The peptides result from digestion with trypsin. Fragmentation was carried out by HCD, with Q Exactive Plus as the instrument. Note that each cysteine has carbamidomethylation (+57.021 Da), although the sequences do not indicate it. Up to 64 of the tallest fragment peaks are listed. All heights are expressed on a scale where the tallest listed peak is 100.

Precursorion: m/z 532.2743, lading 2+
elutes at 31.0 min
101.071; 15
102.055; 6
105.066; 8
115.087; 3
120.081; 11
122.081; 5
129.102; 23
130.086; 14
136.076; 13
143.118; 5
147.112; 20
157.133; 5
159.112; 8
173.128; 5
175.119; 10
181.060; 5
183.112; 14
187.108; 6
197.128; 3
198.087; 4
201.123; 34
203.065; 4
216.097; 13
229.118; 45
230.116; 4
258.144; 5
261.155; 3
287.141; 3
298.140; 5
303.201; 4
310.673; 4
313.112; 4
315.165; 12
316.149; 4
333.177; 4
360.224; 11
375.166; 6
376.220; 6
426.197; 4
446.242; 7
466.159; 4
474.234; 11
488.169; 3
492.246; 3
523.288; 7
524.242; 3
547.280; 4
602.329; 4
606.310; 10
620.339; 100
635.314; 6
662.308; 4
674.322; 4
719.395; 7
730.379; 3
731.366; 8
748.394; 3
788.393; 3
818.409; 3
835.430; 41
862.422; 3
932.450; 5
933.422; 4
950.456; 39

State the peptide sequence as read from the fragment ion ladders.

The precursor is at m/z 532.2743, its charge is 2+, and its neutral mass is 1062.534 Da.

y series, reading in from the C-terminus, initial value water plus a proton (19.018):
y1 147.112: +128.094 = K
y ion 303.201: +156.089 = possibly R, or G + V
y ion 360.224: +57.023 = G
y ion 523.288: +163.064 = Y
y ion 620.339: +97.051 = P
y ion 748.394: +128.055 = Q
y ion 835.430: +87.036 = S
y ion 950.456: +115.026 = D
How far from the last y ion to MH+? 113.09 = L/I

b series, reading in from the N-terminus, initial value a proton (1.007):
b2 229.118: +228.111 = possibly D + L/I, or E + V, or M + P
b3 316.149: +87.031 = S

Partial sequence: LDSQPYG[gap 156.089]K. Each L may be isoleucine.

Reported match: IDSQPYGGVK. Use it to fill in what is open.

The gap of 156.089 is GV, calculated 156.090.
Its calculated mass is 1062.535 Da, and the precursor gives 1062.534.

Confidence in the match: 99%
Matched peaks:
| m/z | ion |
|---|---|
| 101.071 | immonium Q |
| 129.102 | y1-H2O |
| 130.086 | y1-NH3 |
| 136.076 | immonium Y |
| 147.112 | y1 |
| 198.087 | internal-SQ-H2O |
| 201.123 | a2 |
| 203.065 | internal-DS |
| 216.097 | internal-SQ |
| 229.118 | b2 |
| 298.140 | b3-H2O |
| 303.201 | y3 |
| 310.673 | y6(2+) |
| 316.149 | b3 |
| 360.224 | y4 |
| 375.166 | internal-PYGG |
| 426.197 | b4-H2O |
| 474.234 | internal-PYGGV |
| 523.288 | y5 |
| 620.339 | y6 |
| 731.366 | y7-NH3 |
| 748.394 | y7 |
| 818.409 | y8-NH3 |
| 835.430 | y8 |
| 932.450 | y9-H2O |
| 933.422 | y9-NH3 |
| 950.456 | y9 |